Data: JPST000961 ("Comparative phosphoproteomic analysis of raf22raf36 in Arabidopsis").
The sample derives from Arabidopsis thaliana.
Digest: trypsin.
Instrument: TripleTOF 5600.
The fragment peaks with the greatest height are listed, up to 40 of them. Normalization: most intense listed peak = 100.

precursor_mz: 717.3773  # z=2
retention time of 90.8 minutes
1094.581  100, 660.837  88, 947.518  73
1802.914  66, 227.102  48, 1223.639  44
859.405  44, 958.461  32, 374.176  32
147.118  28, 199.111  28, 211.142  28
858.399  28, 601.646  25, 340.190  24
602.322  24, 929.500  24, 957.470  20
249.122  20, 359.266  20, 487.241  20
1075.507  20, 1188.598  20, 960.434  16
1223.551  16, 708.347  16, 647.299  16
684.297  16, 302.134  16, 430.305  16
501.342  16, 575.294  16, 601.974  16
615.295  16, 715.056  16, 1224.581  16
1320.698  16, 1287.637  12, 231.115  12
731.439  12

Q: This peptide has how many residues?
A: The peptide is 13 residues long.

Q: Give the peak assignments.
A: [(359.266, "y3"), (430.305, "y4"), (501.342, "y5"), (731.439, "y7"), (947.518, "y9"), (1094.581, "y10"), (1223.639, "y11"), (1320.698, "y12"), (660.837, "y12(2+)"), (211.142, "b2"), (340.190, "b3"), (1075.507, "b10"), (1188.598, "b11"), (1287.637, "b12"), (929.500, "y9-18"), (199.111, "internal PE-28"), (227.102, "internal PE"), (374.176, "internal PEF")]

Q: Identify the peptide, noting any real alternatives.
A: LPEFSETEAALVK
ID confidence: 99%

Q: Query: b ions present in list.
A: b2, b3, b10, b11 and b12.